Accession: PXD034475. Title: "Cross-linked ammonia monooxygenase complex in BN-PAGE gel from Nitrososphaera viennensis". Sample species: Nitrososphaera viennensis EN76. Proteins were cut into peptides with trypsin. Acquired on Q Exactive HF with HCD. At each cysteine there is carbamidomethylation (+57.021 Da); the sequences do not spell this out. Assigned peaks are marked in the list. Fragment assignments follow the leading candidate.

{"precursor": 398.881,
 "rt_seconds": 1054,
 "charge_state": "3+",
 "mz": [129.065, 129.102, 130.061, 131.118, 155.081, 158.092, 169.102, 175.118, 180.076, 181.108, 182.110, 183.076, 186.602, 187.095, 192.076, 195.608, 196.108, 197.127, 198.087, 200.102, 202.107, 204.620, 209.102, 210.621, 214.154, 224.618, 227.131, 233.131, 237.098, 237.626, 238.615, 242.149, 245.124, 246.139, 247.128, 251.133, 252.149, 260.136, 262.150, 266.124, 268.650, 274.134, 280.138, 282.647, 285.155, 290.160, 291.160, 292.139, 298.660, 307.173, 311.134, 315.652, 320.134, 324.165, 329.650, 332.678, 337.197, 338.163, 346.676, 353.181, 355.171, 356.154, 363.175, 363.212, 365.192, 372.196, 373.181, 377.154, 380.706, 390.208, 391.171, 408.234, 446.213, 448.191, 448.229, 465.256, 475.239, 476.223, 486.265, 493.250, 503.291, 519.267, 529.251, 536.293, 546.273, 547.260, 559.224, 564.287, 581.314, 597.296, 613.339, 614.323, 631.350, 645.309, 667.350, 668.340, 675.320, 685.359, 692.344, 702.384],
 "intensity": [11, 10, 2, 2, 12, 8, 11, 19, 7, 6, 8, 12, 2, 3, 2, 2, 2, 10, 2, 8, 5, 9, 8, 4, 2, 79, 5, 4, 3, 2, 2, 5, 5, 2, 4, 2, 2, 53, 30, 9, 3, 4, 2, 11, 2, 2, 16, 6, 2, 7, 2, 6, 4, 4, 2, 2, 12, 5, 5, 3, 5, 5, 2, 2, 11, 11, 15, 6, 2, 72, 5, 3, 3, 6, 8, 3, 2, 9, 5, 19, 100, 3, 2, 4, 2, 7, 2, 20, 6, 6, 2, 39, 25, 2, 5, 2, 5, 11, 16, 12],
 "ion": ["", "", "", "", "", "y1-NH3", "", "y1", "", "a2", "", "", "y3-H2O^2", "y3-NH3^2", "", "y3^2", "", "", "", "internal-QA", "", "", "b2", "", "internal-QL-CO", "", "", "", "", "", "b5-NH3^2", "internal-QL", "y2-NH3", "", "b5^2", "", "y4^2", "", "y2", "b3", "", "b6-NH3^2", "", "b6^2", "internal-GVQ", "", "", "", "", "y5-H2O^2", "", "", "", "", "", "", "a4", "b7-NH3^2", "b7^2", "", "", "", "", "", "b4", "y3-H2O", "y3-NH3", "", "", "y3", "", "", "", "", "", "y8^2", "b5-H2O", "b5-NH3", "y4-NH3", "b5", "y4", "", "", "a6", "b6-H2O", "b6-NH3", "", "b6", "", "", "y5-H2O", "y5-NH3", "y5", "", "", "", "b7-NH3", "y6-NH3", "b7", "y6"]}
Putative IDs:
* AHGVQAQLQSR - 0.99
Mods: none
Elemental formula: C49H83N19O16
Monoisotopic mass: 1193.6265 Da
Explained intensity: 59%
Bonds covered: 9 of 10
Observed mass: 1193.621 Da
Residues the ladder does not order: A1-H2